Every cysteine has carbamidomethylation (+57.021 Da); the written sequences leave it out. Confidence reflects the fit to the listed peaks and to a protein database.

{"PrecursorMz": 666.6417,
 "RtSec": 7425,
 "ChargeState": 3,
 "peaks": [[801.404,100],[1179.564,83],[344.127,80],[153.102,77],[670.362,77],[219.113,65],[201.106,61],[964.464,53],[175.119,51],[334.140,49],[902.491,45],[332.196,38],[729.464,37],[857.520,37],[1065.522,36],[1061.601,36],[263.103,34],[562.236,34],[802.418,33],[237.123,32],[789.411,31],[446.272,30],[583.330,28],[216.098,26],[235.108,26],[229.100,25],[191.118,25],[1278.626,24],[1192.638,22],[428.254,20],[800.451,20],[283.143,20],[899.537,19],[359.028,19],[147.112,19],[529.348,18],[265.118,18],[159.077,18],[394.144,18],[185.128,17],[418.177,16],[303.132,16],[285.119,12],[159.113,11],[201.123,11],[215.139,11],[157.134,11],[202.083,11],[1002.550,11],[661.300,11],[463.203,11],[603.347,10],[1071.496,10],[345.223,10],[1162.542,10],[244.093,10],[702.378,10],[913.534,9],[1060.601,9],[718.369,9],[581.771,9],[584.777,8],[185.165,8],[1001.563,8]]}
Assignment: SAPMDFAVNTYMSHTGIR [good]
Modifications: none; Monoisotopic mass: 1996.9135 Da; Explained intensity: 42%; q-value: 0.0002
Fragment ions: y7 801.40, y10 1179.56, int(PMD) 344.13, y6 670.36, y8 964.46, y1 175.12, int(DFA) 334.14, y9 1065.52, int(PMDFA) 562.24, y4 446.27, y5 583.33, y11 1278.63, y4-H2O 428.25, b2 159.08, int(MDF) 394.14, int(PMDFAV) 661.30, y3 345.22, y10-NH3 1162.54, y10-NH3²⁺ 581.77

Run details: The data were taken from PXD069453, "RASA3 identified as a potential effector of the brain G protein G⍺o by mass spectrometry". Sample: Mus musculus. Experimental condition: material: whole brain lysate immunoprecipitate; treatment: anti-Gαo IP, GTPγS; dose: 100 µM nucleotide; extract: gel plug in-gel tryptic digest. The digesting enzyme was trypsin. The experiment used Q Exactive Plus as its mass spectrometer.